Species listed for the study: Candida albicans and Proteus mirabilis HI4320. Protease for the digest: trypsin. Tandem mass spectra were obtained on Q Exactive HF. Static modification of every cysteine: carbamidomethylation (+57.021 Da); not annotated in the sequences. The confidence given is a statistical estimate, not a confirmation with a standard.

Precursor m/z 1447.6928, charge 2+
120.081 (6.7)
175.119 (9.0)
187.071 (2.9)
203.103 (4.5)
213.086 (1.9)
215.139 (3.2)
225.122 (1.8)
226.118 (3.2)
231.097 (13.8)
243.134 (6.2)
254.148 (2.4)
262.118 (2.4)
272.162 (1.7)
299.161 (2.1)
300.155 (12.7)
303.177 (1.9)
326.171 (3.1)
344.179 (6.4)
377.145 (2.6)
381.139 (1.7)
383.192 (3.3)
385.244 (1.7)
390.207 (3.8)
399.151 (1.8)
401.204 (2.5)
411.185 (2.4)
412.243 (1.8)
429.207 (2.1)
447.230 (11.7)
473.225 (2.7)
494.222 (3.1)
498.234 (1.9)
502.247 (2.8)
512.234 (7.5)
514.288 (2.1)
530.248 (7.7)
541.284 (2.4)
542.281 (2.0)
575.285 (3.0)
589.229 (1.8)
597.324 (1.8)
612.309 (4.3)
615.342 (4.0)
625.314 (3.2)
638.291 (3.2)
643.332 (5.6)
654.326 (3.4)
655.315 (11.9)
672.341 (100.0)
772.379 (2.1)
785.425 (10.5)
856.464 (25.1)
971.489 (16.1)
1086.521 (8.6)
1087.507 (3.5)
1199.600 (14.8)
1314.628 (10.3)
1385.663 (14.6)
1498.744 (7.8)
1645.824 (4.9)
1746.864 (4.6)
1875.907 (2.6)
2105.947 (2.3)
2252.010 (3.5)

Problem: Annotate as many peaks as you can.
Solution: 672.341 [y_6], 856.464 [y_8], 971.489 [y_9], 1199.600 [y_11], 1385.663 [y_13], 231.097 [b_2], 300.155 [LEG internal], 655.315 [y_6-17], 447.230 [y_4], 785.425 [y_7], 1314.628 [y_12], 175.119 [y_1], 1086.521 [y_10], 1498.744 [y_14], 530.248 [b_5], 512.234 [b_5-18], 120.081 [immonium F], 344.179 [b_3], 243.134 [EL internal], 643.332 [b_6], 1645.824 [y_15], 1746.864 [y_16], 203.103 [a_2], 390.207 [y_3], 654.326 [y_6-18], 226.118 [PQ internal], 625.314 [b_6-18], 215.139 [EL-28 internal], 326.171 [b_3-18], 575.285 [y_5], 187.071 [EG internal], 502.247 [a_5], 473.225 [b_4], 377.145 [FND internal], 1875.907 [y_17], 262.118 [FN internal], 772.379 [b_7-18], 213.086 [b_2-18], 303.177 [y_2], 498.234 [PQGSQ internal], 225.122 [EL-18 internal]

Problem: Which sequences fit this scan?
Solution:
#1 TELEGIFNDETFLADLDDALPQGSQR | very high, 99%